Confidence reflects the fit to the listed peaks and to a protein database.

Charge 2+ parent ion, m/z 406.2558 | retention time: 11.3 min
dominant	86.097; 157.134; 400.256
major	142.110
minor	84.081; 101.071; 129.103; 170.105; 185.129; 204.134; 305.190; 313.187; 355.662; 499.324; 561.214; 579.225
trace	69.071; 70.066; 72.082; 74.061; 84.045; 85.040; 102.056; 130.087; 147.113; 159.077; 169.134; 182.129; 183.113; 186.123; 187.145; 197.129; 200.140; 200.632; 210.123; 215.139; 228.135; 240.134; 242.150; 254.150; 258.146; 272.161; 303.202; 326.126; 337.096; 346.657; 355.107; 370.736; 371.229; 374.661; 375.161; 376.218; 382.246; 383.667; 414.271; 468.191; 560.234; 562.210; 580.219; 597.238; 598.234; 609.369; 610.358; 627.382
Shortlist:
1) AIQVPVGK, probability 99%
Mods: none
Elemental formula: C37H66N10O10
Neutral mass: 810.497 Da
Fragment matches:
a2: 157.13
imm L/I: 86.10
y4: 400.26
y2: 204.13
b2: 185.13
imm Q: 101.07
y1-H2O: 129.10
y5: 499.32
b3: 313.19
imm K-NH3: 84.08
y6-NH3: 610.36
int VP-CO: 169.13
imm P: 70.07
int QV-CO: 200.14
int VP: 197.13
y6: 627.38
imm Q-NH3: 84.05
imm V: 72.08
int QV: 228.14
y1: 147.11
y3: 303.20
y4++: 200.63
y4-H2O: 382.25
int IQ: 242.15
y2-H2O: 186.12
int PVG: 254.15
y1-NH3: 130.09
y7++: 370.74

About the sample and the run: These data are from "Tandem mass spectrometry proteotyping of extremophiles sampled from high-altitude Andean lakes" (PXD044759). The sample: organism: unclassified Chromatiaceae bacterium; strain: isolate SS13; material: cells. The proteins were cleaved with trypsin. Measurements were performed with Q Exactive HF as the instrument.